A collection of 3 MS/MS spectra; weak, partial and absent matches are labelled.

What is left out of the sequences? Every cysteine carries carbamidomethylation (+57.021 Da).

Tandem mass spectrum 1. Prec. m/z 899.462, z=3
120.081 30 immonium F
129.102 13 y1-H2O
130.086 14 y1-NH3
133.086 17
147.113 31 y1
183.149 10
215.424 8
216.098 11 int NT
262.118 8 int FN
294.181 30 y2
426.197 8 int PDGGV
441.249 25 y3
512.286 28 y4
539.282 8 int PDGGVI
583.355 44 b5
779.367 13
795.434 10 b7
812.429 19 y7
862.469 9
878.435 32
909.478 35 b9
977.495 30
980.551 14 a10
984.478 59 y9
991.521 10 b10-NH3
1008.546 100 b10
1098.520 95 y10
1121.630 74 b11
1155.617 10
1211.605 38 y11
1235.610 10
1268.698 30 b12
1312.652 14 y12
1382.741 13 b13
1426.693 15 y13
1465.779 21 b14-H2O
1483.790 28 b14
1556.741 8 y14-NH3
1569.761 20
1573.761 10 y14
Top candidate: IREALPDGGVIFNTLNGDSNVAFFK with an M+2 precursor (90%)
Explained intensity: 84% | Cleavages seen: 15 of 24

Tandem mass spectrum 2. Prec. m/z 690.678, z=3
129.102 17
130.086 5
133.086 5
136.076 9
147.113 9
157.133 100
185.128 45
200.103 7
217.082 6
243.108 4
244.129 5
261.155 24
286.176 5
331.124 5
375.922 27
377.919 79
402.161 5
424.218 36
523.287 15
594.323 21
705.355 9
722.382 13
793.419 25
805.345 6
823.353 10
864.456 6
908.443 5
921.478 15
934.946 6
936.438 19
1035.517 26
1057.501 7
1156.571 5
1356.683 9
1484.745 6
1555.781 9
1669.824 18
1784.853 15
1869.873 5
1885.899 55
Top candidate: no peptide assigned

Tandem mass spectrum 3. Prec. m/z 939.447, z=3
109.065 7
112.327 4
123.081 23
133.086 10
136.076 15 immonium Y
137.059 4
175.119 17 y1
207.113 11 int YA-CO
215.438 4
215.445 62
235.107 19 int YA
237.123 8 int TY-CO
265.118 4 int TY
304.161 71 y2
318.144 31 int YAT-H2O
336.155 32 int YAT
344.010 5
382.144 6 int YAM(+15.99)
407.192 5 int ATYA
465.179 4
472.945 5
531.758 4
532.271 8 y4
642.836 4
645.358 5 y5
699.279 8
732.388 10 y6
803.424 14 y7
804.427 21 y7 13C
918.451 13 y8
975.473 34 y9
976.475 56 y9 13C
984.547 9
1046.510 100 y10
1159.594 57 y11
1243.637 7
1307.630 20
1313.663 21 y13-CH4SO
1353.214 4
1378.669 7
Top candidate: DLDYYLRYATYAM(+15.99)LAGDASILDER with an M+2 precursor (90%)
Explained intensity: 74% | Cleavages seen: 10 of 23

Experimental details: Sampled organism(s): Synechocystis sp. PCC 6803. The study combined ribosome profiling and deep proteomics to identify nested genes in the cyanobacterium Synechocystis sp. PCC 6803. FLAG-tagged proteins, including nested-gene products and their host-gene products, with sfGFP-FLAG as control, were expressed from a rhamnose-inducible plasmid and subjected to anti-FLAG co-immunoprecipitation in triplicate. Cleavage enzyme: trypsin. MS/MS acquired on Q Exactive HF. Note that fragments of known charge are reported as if singly charged.